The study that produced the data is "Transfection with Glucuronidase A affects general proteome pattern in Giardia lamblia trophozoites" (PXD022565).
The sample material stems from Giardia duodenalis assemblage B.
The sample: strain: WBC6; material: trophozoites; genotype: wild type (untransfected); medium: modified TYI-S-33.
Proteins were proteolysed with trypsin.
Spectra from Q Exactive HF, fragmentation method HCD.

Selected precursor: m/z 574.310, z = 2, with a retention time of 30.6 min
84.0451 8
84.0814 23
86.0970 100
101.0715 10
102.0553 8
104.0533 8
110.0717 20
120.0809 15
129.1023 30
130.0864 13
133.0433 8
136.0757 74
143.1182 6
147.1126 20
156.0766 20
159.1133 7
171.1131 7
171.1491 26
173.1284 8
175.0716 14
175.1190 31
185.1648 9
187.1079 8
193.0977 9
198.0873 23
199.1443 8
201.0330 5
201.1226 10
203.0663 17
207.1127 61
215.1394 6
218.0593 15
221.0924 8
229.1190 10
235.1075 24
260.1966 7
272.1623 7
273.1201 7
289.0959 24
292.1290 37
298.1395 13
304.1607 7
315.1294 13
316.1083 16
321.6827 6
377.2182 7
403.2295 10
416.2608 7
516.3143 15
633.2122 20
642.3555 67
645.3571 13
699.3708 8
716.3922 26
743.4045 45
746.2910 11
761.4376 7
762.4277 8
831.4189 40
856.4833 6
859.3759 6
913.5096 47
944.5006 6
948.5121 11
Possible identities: {"AYGLTPEQLR": "high"}
Modifications: none | Molecular formula: C51H82N14O16 | Calculated monoisotopic mass: 1146.6033 Da | Share of listed intensity explained: 49% | Measured neutral mass: 1146.605 Da
Assigned peaks: y1 = 175.1190, y3 = 416.2608, y5 = 642.3555, y5++ = 321.6827, y6 = 743.4045, y7 = 856.4833, y8 = 913.5096, b2 = 235.1075, b3 = 292.1290, a2 = 207.1127, internal GL-CO = 143.1182, internal GL = 171.1131, internal YG-CO = 193.0977, internal LT = 215.1394, internal YG = 221.0924, internal GLT = 272.1623, immonium E-H2O = 84.0451, immonium L/I = 86.0970, immonium Q = 101.0715, immonium E = 102.0553, immonium Y = 136.0757